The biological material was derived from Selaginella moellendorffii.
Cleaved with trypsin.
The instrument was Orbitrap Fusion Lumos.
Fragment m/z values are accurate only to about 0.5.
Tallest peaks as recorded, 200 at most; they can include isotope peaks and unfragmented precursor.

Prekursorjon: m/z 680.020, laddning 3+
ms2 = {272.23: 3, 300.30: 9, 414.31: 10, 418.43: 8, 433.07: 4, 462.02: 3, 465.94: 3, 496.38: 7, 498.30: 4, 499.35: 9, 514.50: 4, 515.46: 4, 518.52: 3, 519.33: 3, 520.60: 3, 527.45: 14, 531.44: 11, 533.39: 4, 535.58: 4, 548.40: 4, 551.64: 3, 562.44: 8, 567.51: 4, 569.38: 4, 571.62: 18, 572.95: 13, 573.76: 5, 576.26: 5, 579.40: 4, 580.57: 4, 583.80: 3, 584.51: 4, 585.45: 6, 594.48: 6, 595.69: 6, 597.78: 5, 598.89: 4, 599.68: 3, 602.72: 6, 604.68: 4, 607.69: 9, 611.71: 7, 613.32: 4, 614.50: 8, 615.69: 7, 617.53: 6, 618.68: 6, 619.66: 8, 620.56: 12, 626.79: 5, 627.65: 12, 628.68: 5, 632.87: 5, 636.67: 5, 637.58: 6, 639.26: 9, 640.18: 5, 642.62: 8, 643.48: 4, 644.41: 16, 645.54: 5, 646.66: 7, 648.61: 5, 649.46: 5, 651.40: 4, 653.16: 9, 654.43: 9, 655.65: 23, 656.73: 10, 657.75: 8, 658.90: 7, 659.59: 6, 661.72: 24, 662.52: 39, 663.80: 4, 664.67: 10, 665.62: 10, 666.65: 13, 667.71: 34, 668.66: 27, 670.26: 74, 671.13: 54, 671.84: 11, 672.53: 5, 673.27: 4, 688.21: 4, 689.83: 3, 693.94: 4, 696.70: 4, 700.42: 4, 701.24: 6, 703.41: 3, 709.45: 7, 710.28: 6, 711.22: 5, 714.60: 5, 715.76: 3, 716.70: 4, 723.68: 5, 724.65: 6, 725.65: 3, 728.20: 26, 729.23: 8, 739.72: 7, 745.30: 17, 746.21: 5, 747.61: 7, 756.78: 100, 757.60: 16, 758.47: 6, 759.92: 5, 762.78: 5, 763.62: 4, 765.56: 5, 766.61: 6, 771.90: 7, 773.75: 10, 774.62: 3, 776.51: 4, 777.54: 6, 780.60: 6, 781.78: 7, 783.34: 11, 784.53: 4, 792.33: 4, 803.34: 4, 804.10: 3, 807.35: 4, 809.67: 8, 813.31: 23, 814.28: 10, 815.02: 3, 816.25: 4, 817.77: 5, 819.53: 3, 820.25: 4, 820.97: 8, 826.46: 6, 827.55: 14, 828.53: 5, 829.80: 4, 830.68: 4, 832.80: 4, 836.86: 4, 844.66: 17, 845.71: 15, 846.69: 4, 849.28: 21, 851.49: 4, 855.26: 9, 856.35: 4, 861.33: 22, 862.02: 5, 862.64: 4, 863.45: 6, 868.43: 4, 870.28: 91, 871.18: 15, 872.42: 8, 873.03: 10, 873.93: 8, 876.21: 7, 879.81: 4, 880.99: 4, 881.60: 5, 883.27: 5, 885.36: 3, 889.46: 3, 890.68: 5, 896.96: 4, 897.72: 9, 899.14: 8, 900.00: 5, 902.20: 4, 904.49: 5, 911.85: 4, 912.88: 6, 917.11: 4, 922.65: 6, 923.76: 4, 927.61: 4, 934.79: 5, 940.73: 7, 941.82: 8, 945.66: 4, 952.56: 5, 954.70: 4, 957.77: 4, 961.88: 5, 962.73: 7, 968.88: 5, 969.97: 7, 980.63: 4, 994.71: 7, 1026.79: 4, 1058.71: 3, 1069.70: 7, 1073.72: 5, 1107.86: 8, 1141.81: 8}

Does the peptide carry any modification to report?
No modifications to list.

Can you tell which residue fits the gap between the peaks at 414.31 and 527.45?
It works out to 113.14, which fits leucine or isoleucine (L/I) (residue mass 113.08).

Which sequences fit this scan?
IWNLGSPEPNFTLDAHVK (confidence 99%)

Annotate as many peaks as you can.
{"300.30": "b2", "414.31": "b3", "527.45": "b4", "571.62": "y10^2+", "670.26": "b12-H2O^2+", "728.20": "y13^2+", "756.78": "y14^2+", "783.34": "y7", "784.53": "y7 isotope", "813.31": "y15^2+", "870.28": "y16^2+"}

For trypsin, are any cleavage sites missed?
Count: 0.

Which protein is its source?
Beta'-coat protein (SELMODRAFT_77968, D8QUM2), residues 163 to 180 (not unique: other genes encoding it, 1).